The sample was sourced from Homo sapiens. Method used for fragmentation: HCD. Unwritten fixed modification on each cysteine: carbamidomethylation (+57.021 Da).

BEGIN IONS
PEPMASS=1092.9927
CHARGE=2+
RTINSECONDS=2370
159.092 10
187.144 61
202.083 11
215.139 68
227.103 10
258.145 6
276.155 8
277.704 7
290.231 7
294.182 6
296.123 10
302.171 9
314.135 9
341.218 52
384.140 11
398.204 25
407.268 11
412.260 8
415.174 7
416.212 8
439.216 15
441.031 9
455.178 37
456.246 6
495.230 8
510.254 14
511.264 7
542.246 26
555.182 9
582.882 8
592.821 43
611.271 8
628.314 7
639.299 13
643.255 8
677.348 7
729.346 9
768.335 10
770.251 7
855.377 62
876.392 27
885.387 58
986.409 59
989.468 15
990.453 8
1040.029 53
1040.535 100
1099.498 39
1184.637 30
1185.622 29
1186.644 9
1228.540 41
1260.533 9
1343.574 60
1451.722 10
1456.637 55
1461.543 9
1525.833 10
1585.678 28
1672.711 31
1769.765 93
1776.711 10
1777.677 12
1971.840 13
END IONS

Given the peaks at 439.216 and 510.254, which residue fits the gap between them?
The residue mass of alanine (A) is 71.037, which matches the gap of 71.038.

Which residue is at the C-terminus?
The residue is lysine (K).

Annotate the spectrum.
y2 276.155
y3 439.216
y4 510.254
y5 639.299
y6 768.335
y7 855.377
y8 986.409
y9 1099.498
y10 1228.540
y11 1343.574
y12 1456.637
y13 1585.678
y14 1672.711
y15 1769.765
y15²⁺ 885.387
b2 215.139
b3 302.171
b4 416.212
b7 729.346
y2-H2O 258.145
y15-H2O²⁺ 876.392
b4-H2O 398.204
a2 187.144
internal SN 202.083
internal PSE-H2O 296.123
internal PSE 314.135
internal PSELD 542.246

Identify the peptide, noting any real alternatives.
TLSNPSELDELMSEEAYEK - very strong, 99%

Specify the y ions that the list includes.
y2, y3, y4, y5, y6, y7, y8, y9, y10, y11, y12, y13, y14 and y15.